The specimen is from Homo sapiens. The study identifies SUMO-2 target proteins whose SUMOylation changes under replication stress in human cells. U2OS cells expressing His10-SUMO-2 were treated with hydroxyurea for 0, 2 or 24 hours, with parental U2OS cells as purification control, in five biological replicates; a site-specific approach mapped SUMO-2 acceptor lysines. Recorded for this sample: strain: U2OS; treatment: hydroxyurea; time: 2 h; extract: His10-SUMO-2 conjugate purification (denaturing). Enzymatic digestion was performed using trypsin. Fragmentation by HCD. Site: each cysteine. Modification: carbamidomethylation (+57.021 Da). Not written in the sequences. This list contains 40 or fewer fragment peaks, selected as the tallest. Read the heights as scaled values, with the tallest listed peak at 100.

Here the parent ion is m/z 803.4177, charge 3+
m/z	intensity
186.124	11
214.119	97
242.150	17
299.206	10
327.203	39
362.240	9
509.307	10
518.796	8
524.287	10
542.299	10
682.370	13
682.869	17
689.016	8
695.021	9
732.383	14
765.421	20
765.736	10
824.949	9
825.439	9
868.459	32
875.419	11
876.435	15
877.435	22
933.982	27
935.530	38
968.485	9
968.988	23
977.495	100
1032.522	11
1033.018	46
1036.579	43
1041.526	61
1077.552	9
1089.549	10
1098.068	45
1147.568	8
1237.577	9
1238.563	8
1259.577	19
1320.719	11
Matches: {"[+43.0058]-AVLQSMSGRDGNITGIQQFSKK": 0.99}
Molecular formula: C101H170N32O34S; Calculated mass: 2407.2278 Da; Error: +1.4 ppm; Cleavages seen: 13 of 21; Protein's organism: Homo sapiens; Observed mass: 2407.231 Da; Order not fixed by the main ion series: A1-V2, G8-D10, G11-N12, G15-I16, S20-K22
Peak labels: a2 = 186.124, b2 = 214.119, internal LQ = 242.150, a3 = 299.206, b3 = 327.203, y3 = 362.240, y4 = 509.307, y9++ = 518.796, b5-H2O = 524.287, b5 = 542.299, y20+++ = 732.383, y6 = 765.421, y15++ = 824.949, y16++ = 868.459, b17-H2O++ = 877.435, y17++ = 933.982, y8 = 935.530, y18-H2O++ = 968.485, y18-NH3++ = 968.988, y18++ = 977.495, y19-H2O++ = 1032.522, y19-NH3++ = 1033.018, y9 = 1036.579, y19++ = 1041.526, y20-NH3++ = 1089.549, y20++ = 1098.068, b12 = 1259.577, y12 = 1320.719